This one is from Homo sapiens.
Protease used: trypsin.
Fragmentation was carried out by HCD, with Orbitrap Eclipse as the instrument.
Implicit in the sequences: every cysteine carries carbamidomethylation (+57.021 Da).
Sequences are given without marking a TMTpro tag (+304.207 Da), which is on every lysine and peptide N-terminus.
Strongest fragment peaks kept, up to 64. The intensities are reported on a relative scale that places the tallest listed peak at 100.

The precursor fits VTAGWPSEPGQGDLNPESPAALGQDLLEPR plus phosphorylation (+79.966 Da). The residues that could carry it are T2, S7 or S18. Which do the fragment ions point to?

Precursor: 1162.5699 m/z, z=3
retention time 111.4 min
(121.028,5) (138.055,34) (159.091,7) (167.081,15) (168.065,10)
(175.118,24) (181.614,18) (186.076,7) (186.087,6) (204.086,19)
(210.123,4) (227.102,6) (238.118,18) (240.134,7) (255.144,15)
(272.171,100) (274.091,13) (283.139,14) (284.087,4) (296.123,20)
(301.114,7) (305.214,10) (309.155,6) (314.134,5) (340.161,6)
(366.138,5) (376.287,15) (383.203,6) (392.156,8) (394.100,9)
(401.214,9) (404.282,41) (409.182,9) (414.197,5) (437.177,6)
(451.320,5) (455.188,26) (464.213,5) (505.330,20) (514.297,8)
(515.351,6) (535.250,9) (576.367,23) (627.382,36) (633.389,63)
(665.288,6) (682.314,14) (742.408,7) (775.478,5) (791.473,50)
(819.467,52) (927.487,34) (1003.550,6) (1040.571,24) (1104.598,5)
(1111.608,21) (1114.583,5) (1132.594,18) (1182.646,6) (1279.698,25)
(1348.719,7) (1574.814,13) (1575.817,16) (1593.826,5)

Modification site S18, peptide VTAGWPSEPGQGDLNPES[Phospho]PAALGQDLLEPR. The evidence from b7 at 1003.550 and b8 at 1132.594 fits S18 and not S7. Fits S18, not T2: b3 at 576.367, b4 at 633.389 and b5 at 819.467.

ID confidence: confident, 99%
Identified fragments:
m/z 159.09: imm(W)
m/z 175.12: y1
m/z 186.09: int GQ
m/z 227.10: int EP
m/z 240.13: int PAA
m/z 255.14: y2-NH3
m/z 272.17: y2
m/z 283.14: int PGQ
m/z 296.12: int PSE-H2O
m/z 301.11: int QGD
m/z 305.21: tag ion
m/z 314.13: int PSE
m/z 340.16: int PGQG
m/z 376.29: a1
m/z 383.20: y3-H2O
m/z 394.10: int PES[Phospho]
m/z 401.21: y3
m/z 404.28: b1
m/z 414.20: int QGDL
m/z 455.19: int PGQGD
m/z 505.33: b2
m/z 514.30: y4
m/z 576.37: b3
m/z 627.38: y5
m/z 633.39: b4
m/z 742.41: y6
m/z 791.47: a5
m/z 819.47: b5
m/z 927.49: y8
m/z 1003.55: b7
m/z 1040.57: y9
m/z 1104.60: a8
m/z 1111.61: y10
m/z 1114.58: b8-H2O
m/z 1132.59: b8
m/z 1182.65: y11
m/z 1279.70: y12
m/z 1348.72: y13-H3PO4
m/z 1574.81: y15-H3PO4
m/z 1575.82: y15-H3PO4 isotope